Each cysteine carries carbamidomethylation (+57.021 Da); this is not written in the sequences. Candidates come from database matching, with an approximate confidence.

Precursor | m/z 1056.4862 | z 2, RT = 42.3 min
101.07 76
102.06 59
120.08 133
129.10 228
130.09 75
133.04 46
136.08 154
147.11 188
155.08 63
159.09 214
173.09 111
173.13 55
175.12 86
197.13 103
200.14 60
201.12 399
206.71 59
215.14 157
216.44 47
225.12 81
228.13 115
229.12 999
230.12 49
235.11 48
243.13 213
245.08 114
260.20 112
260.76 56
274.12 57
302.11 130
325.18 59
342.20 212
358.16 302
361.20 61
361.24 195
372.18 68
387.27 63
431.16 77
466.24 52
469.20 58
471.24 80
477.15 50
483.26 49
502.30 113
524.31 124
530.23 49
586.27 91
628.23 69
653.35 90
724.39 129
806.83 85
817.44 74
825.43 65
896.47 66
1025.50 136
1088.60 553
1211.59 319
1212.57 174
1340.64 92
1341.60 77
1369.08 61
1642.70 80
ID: VELEDWEGEEATAEYTLK
P(correct): 99%
Other contenders: none
Molecular formula: C93H138N20O36 | Bonds covered: 14 of 17 | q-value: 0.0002 | Source protein: Fibrinogen alpha chain isoform X1 (fga, A0A1S3SBW9) | Position in protein: 593-610 | Observed mass: 2110.958 Da | Residues whose order the peaks leave open: V1-E2, G8-E10
Ions assigned:
- E immonium, 102.06
- y1-H2O, 129.10
- y1-NH3, 130.09
- Y immonium, 136.08
- y1, 147.11
- internal AT-H2O, 155.08
- W immonium, 159.09
- internal AT, 173.09
- internal TL-H2O, 197.13
- a2, 201.12
- internal TL, 215.14
- internal EL-H2O, 225.12
- b2, 229.12
- internal EL, 243.13
- internal ED, 245.08
- y2, 260.20
- internal DW-CO, 274.12
- internal DW, 302.11
- b3, 342.20
- internal LED, 358.16
- y3, 361.24
- internal ELE, 372.18
- internal EDW, 431.16
- b4, 471.24
- y4, 524.31
- b5, 586.27
- y5, 653.35
- y6, 724.39
- y7, 825.43
- y8, 896.47
- y11, 1211.59
- y12, 1340.64

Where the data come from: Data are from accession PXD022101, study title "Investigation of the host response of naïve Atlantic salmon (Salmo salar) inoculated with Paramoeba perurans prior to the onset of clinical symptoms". Taxon: Salmo salar. Protease for the digest: trypsin. Mass spectrometer Q Exactive, fragmentation HCD.